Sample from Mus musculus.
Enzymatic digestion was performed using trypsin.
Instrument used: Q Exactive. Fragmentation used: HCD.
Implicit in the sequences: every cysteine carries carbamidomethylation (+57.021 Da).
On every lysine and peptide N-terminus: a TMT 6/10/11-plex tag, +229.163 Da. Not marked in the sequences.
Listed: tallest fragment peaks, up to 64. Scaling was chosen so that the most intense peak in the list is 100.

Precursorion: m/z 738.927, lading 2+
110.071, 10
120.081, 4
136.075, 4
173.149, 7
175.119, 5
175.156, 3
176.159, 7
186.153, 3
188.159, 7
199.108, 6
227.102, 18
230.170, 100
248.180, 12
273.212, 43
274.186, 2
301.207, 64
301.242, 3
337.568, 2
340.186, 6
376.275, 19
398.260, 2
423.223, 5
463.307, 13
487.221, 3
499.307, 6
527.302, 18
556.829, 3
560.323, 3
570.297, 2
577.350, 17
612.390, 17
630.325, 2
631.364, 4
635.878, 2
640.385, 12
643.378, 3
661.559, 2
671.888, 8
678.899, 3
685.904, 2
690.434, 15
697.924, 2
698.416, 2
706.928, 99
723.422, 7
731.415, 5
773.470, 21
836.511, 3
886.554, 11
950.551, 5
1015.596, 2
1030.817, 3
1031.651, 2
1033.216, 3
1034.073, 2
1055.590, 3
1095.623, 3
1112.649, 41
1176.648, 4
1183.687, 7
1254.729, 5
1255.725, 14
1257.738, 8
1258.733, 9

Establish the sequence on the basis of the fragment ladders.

Precursor: m/z 738.927; charge: 2+; neutral mass: 1475.839 Da.

y ladder (C-terminus first), start = water + proton (19.018):
y1 376.275: +357.257 = K(+229.16)
y2 463.307: +87.032 = S
y3 577.350: +114.043 = N
y4 690.434: +113.084 = L/I
y6 950.551: +260.117 = a gap that could be L/I + M(+15.99), or P + Y
y8 1176.648: +226.097 = a gap that could be E + P
Spacing between the final y ion and MH+: 300.20 = A with the terminal +229.16

b series, N-terminal residue first, counted from a proton (1.007):
b1 301.207: +300.200 = A with the terminal +229.16
b2 398.260: +97.053 = P
b3 527.302: +129.042 = E
b4 640.385: +113.083 = L/I

Joining the ladders at b 640.385 and y 690.434: 147.04 = M(+15.99)

Peptide match APEIM(ox)LNSK; calc. mass 1475.842 Da. The mass differences alone cannot distinguish L from I.

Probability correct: 0.99
Explained peaks: 230.170 is tag ion, 273.212 is a1+, 301.207 is b1+, 340.186 is internal PEI, 376.275 is y1+, 398.260 is b2+, 463.307 is y2+, 487.221 is internal PEIM(ox), 499.307 is a3+, 527.302 is b3+, 560.323 is y3-NH3+, 577.350 is y3+, 612.390 is a4+, 640.385 is b4+, 690.434 is y4+, 706.928 is parent-CH4SO++, 723.422 is b5-CH4SO+, 773.470 is y5-CH4SO+, 836.511 is b6-CH4SO+, 886.554 is y6-CH4SO+, 950.551 is y6+, 1015.596 is y7-CH4SO+, 1112.649 is y8-CH4SO+, 1176.648 is y8+